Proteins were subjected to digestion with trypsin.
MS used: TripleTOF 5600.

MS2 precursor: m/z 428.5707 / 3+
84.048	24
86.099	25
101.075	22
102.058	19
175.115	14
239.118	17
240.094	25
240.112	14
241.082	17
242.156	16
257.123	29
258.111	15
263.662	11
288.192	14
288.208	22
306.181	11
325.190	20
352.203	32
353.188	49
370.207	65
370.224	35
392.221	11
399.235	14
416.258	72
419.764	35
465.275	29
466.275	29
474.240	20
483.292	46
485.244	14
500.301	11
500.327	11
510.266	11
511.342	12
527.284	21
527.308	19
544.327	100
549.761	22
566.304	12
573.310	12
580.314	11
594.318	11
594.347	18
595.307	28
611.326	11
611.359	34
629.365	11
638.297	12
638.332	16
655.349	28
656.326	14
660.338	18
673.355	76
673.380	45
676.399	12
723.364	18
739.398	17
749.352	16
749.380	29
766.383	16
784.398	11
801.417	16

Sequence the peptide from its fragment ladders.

The precursor, m/z 428.5707 with charge state 3+, has neutral mass 1282.690 Da.

y ladder, read from the C-terminal end, beginning with water plus a proton (19.018):
y2 288.208: +269.190 = a gap that may be L/I + R (this step gives no order)
y3 416.258: +128.050 = Q
y4 544.327: +128.069 = Q
y5 673.355: +129.028 = E
y6 801.417: +128.062 = Q
From the final y ion to the whole peptide (MH+): 482.28 = residues not identified by this step

b ions: N-terminus first, starting mass one proton (1.007):
b2 257.123: +256.116 = perhaps Q + Q
b3 370.207: +113.084 = L/I
b4 483.292: +113.085 = L/I
b5 611.359: +128.067 = Q

Partial sequence: [256.116 Da]LLQEQQ[269.190 Da]. L = Leu or Ile.

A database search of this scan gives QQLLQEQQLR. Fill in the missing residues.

The gap of 256.116 is QQ, calculated 256.117.
The gap of 269.190 is LR, calculated 269.185.
Peptide mass: 1282.699 Da (calculated).

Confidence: firm
Fragment matches: y2 (288.208) | y3 (416.258) | y4 (544.327) | y5 (673.355) | y6 (801.417) | b2 (257.123) | b3 (370.207) | b4 (483.292) | b5 (611.359) | y3-NH3 (399.235) | y4-NH3 (527.284) | y5-H2O (655.349) | y5-NH3 (656.326) | y6-NH3 (784.398) | b2-H2O (239.118) | b2-NH3 (240.094) | b3-H2O (352.203) | b3-NH3 (353.188) | b4-H2O (465.275) | b4-NH3 (466.275) | b5-NH3 (594.318) | b6-NH3 (723.364)